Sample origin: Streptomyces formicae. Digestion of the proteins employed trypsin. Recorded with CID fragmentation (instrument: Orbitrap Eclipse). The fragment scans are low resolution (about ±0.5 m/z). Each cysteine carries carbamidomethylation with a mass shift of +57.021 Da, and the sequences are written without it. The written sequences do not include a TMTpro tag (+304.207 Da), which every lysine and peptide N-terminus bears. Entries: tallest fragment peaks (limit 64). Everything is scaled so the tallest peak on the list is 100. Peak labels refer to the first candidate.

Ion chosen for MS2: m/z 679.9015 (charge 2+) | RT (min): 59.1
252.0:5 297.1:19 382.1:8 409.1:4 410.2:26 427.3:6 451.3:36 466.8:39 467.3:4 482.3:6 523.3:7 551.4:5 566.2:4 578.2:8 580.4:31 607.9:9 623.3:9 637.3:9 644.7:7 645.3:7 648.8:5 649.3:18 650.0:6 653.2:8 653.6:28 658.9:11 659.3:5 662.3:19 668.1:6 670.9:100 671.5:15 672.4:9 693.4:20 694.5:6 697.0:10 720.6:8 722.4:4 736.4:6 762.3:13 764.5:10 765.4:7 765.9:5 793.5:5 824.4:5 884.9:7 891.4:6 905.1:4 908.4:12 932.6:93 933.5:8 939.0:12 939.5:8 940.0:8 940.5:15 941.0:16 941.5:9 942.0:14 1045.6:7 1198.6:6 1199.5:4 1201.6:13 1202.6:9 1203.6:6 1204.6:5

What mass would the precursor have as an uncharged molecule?
In daltons, 1357.788, from (m/z − 1.00728) × 2.

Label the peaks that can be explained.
{"451.3": "y1 +K", "623.3": "y3 +GD", "722.4": "y4 +V", "940.5": "y6 +FA", "637.3": "b3 +NFA", "736.4": "b4 +V", "908.4": "b6 +GD", "891.4": "b6-NH3", "670.9": "p-H2O++"}

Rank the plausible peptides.
NFAVGDK [99%]